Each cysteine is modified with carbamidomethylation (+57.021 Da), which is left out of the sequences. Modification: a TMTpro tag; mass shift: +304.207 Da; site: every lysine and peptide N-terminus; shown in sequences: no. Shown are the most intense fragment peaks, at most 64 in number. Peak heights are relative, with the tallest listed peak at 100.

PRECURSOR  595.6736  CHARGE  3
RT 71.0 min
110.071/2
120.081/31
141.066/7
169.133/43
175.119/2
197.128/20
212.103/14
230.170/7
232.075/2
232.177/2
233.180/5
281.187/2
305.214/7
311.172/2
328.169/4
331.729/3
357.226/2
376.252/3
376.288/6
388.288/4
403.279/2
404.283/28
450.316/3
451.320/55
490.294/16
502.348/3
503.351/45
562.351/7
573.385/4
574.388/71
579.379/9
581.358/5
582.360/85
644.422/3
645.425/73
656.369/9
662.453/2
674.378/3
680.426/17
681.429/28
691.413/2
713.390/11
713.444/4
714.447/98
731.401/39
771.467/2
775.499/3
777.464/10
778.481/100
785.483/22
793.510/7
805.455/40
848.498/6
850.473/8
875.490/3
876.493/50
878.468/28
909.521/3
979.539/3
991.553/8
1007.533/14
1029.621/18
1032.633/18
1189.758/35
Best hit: VVAACAMPVMK
Reliability: almost certain, 99%
Not ruled out: none
Molecular formula: C66[13C]14H139N15[15N]4O19S3 | Calculated mass: 1784.0008 Da | Matched intensity: 60% | Cleavages seen: 10 of 10 | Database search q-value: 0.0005 | From protein: NADH-ubiquinone oxidoreductase 75 kDa subunit, mitochondrial (Ndufs1, Q66HF1) | Stretches of unproven order: none
Matched peaks: {"PV-CO internal": 169.13, "PV internal": 197.13, "AC internal": 232.08, "whole tag": 305.21, "MPV internal": 328.17, "a1": 376.29, "b1": 404.28, "y1": 451.32, "b2": 503.35, "b3": 574.39, "y2": 582.36, "b4": 645.43, "y3": 681.43, "a5": 777.46, "y4": 778.48, "b5": 805.46, "a6": 848.50, "b6": 876.49, "y5": 909.52, "a7": 979.54, "b7": 1007.53}

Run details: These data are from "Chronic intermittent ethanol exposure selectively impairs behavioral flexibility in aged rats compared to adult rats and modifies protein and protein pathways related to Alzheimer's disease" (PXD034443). The sample was sourced from Rattus norvegicus. The sample: material: hippocampus; time: aged (70 weeks old at start); tmt mix: ethanol gavage and water gavage rats; fraction: 5. The proteins had been digested by trypsin. Tandem mass spectra were obtained on Q Exactive HF.